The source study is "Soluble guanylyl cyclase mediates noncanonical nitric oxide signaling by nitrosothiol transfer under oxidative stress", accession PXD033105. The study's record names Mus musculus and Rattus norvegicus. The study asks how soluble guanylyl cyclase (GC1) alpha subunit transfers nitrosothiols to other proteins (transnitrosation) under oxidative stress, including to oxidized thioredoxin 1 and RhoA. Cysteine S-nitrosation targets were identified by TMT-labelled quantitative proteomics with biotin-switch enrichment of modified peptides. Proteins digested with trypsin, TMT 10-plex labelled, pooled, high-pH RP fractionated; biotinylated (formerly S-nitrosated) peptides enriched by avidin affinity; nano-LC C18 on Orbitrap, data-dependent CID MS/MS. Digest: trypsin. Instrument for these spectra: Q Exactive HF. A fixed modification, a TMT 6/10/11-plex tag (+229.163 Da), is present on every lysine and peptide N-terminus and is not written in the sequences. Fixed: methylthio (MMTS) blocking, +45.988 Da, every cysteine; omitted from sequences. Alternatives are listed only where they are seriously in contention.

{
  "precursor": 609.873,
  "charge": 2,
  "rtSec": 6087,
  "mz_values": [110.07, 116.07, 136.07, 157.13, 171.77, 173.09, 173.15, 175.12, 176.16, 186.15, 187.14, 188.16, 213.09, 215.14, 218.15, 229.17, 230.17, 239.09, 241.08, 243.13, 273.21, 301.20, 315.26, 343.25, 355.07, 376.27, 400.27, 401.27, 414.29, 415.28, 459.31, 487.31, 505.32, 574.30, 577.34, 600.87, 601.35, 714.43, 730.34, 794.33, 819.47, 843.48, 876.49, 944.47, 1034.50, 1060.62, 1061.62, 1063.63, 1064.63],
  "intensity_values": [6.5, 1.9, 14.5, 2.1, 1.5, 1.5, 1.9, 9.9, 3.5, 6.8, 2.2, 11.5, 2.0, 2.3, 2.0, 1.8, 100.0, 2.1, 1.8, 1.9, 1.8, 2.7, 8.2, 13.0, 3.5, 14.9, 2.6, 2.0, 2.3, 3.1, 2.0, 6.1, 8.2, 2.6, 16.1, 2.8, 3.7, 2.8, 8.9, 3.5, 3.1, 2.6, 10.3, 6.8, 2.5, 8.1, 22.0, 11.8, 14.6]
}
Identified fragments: 230.17 -> cleaved tag, 315.26 -> a1, 343.25 -> b1, 376.27 -> y1, 400.27 -> b2, 459.31 -> a3, 487.31 -> b3, 505.32 -> y2, 600.87 -> precursor-H2O(2+), 601.35 -> b4, 714.43 -> b5, 819.47 -> y5, 843.48 -> b6, 876.49 -> y6
Possible peptides:
1. LGSNIEK (confidence 50%)
2. IGSNLEK (confidence 50%)
Neutral mass: 1217.731 Da